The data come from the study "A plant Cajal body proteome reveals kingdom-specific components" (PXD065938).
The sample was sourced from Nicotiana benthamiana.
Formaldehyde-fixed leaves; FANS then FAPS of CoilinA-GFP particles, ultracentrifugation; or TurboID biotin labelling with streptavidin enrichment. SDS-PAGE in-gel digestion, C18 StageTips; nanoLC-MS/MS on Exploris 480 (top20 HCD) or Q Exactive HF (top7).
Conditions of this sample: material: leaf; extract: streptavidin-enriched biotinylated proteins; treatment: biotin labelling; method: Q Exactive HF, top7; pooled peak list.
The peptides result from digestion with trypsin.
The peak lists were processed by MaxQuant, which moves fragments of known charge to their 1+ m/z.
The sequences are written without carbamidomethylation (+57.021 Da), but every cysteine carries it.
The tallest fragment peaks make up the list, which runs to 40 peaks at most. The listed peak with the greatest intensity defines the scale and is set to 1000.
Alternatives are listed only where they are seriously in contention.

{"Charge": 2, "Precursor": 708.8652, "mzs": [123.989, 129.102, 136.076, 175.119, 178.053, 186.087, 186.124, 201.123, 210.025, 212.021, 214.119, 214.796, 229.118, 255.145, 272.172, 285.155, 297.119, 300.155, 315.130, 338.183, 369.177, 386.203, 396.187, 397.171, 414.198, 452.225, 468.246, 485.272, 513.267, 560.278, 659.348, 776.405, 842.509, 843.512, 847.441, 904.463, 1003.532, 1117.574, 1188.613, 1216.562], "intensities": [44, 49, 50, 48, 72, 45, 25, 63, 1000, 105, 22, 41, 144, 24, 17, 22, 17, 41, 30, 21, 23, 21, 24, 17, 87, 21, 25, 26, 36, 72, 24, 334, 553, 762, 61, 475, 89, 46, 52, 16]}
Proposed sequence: VEANVGAPQVNYR
Match probability: 99%
PTMs: none
Calculated mass: 1415.7157 Da
Precursor error: +0.1 ppm
Share of listed intensity explained: 37%
Backbone bonds with an ion: 9 of 12
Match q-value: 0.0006
Residues the ladder does not order: V1-E2, P8-V10
Identified fragments: 904.463: y8; 776.405: y6; 229.118: b2; 1003.532: y9; 414.198: b4; 201.123: a2; 847.441: y7; 1188.613: y11; 136.076: Imm-Y; 175.119: y1; 1117.574: y10; 300.155: b3; 513.267: b5; 315.130: EAN internal; 485.272: a5; 396.187: b4-H2O; 285.155: ANV internal; 386.203: a4; 452.225: y3; 338.183: y2; 397.171: b4-NH3; 297.119: EAN-H2O internal